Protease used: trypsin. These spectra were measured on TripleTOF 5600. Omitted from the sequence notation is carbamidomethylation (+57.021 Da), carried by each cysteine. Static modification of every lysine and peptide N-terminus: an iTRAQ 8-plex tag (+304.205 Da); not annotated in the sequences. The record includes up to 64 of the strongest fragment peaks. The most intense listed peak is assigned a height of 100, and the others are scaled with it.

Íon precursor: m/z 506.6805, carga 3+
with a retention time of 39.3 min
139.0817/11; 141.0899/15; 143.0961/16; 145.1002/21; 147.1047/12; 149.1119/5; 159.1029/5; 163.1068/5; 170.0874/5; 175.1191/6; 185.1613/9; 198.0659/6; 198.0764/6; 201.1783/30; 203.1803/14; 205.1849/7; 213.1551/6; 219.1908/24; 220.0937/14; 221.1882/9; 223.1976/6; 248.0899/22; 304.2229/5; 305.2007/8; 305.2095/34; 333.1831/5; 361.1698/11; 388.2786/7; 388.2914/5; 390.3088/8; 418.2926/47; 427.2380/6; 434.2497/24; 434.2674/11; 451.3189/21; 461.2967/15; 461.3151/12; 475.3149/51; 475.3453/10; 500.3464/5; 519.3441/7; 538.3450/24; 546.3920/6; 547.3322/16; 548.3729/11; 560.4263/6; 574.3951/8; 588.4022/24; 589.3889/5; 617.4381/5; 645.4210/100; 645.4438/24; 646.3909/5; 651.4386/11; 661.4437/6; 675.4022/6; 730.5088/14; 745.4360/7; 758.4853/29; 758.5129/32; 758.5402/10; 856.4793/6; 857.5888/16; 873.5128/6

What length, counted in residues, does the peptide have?
9 amino acid residues.

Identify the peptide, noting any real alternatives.
IGLGLVLKP (high)

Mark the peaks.
intact tag at 305.21 | a1 at 390.31 | b1 at 418.29 | b2 at 475.31 | y2 at 548.37 | b3 at 588.40 | b4 at 645.42 | y3 at 661.44 | a5 at 730.51 | b5 at 758.51 | internal-LVLK at 758.54 | b6 at 857.59